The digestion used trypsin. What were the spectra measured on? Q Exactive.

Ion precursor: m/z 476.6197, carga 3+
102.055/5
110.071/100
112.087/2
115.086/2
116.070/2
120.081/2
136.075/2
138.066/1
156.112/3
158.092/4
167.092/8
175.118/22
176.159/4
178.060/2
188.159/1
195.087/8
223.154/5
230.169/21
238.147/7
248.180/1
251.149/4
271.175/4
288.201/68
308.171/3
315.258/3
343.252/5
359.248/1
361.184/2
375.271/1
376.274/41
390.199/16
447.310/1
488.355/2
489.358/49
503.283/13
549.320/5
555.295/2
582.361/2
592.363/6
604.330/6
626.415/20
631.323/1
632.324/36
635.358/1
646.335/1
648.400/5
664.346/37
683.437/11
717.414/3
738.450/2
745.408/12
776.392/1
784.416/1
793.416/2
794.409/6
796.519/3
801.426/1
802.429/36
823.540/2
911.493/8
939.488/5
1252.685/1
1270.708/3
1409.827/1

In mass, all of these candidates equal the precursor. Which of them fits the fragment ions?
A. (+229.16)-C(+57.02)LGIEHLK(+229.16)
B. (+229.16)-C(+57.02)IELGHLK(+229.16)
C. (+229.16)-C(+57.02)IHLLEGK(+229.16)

B.

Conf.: 99%
Ion assignments: [(102.055, "E immonium"), (110.071, "H immonium"), (167.092, "internal GH-CO"), (195.087, "internal GH"), (223.154, "internal HL-CO"), (230.169, "whole tag"), (251.149, "internal HL"), (308.171, "internal LGH"), (359.248, "y1-NH3"), (376.274, "y1"), (390.199, "b1"), (489.358, "y2"), (503.283, "b2"), (604.330, "a3"), (626.415, "y3"), (632.324, "b3"), (683.437, "y4"), (717.414, "a4"), (745.408, "b4"), (784.416, "b5-H2O"), (796.519, "y5"), (802.429, "b5"), (911.493, "a6"), (939.488, "b6")]